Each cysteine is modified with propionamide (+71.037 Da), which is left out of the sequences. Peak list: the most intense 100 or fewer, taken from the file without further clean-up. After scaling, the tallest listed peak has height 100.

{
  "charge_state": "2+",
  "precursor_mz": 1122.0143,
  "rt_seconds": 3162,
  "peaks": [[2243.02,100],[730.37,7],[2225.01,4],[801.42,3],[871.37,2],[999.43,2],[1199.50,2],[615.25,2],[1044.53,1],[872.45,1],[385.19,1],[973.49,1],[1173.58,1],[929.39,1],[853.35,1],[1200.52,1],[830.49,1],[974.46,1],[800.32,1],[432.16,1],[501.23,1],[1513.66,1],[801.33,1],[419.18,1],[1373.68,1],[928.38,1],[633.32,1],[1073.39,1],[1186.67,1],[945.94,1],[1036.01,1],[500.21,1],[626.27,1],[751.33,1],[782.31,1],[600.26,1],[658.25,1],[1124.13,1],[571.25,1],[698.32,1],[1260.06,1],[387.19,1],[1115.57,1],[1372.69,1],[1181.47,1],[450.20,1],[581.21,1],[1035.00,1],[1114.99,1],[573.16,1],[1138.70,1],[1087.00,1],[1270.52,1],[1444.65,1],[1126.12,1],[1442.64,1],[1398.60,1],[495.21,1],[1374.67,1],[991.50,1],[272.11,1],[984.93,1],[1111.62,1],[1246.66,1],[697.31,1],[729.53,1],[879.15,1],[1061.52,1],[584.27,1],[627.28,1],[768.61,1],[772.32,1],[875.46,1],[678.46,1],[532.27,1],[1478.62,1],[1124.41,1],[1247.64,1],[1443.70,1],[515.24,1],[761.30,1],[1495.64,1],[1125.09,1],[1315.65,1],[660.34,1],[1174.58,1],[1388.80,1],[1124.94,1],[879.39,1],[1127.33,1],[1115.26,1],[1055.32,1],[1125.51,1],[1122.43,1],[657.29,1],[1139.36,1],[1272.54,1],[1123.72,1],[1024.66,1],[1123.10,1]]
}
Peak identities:
  2243.02 parent
  730.37 y6
  801.42 y7
  871.37 b8
  999.43 b10
  1199.50 b12
  615.25 b5
  1044.53 y10
  872.45 y8
  385.19 b3
  973.49 y9
  1173.58 y11
  853.35 b8-H2O
  800.32 b7
  1513.66 b16
  801.33 b7 iso1
  928.38 b9
  633.32 y5
  500.21 b4
  782.31 b7-H2O
  1372.69 y14
  1035.00 y21++
  1442.64 b15
  272.11 b2
  532.27 y4
  1443.70 y15
  1495.64 b16-H2O
  1315.65 y13
  1174.58 y11 iso1
Leading candidate: CPLDDGQAGAAEATAAPTLEDR
Conf.: 0.90
Mods: only the fixed ones | Elemental formula: C91H147N27O37S | Calculated mass: 2242.0172 Da | Error: -1.4 ppm | Share of listed intensity explained: 81% | Backbone bonds with an ion: 17 of 21 | Protein: G-protein-signaling modulator 1 (GPSM1, Q86YR5) | Taxon: Homo sapiens

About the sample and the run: The sample originates from Homo sapiens. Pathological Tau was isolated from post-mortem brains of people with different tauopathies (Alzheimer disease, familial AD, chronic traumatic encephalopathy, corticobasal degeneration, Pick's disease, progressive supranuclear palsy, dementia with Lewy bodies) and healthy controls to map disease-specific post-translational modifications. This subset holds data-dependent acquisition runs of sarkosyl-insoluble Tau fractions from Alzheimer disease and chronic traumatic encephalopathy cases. Sample conditions: material: cerebral cortex; clinical group: Alzheimer disease; extract: sarkosyl-insoluble fraction. Protease: trypsin. The mass spectrometer was timsTOF Pro.